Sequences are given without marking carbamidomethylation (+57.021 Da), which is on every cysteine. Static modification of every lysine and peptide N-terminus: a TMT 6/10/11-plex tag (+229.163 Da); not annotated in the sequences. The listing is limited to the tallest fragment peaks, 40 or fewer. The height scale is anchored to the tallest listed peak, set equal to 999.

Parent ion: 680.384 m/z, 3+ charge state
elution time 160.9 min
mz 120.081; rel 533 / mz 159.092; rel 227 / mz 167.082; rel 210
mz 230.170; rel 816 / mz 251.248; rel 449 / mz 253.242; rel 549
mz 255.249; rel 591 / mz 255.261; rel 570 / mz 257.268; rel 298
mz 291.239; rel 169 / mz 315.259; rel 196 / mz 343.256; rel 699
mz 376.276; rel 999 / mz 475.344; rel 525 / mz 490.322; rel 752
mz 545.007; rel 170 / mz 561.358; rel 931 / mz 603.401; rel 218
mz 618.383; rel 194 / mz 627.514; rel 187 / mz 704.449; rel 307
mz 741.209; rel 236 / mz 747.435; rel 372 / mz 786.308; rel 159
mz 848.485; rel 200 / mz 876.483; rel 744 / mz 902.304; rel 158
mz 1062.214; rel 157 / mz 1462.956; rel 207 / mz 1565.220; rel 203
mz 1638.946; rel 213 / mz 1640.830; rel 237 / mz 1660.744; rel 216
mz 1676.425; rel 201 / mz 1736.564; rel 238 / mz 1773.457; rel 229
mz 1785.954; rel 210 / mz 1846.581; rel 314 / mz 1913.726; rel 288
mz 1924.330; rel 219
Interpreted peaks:
y1 +K	376.276
y2 +V	475.344
y3 +Q	603.401
y4 +T	704.449
b1 +L	343.256
b2 +F	490.322
b3 +A	561.358
b4 +W	747.435
b5 +E	876.483
a1	315.259
a5	848.485
F immonium	120.081
W immonium	159.092
whole tag	230.170
Proposed peptides:
#1 LFAWEPSFQTQVK (confident)
Calculated monoisotopic mass: 2038.1293 Da
Explained intensity: 52%
Cleavages seen: 9 of 12
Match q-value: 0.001

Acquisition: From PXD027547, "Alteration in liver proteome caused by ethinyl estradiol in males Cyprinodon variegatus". Sample organism: Cyprinodon variegatus. Conditions of this sample: run type: fraction series; material: liver; sex: male; TMT mix: 5 ethinyl estradiol 100 ng/L pools and 5 solvent control (DMSO) pools; time: 7 days exposure. Cleaved with trypsin. Analysis was carried out on LTQ Orbitrap Elite.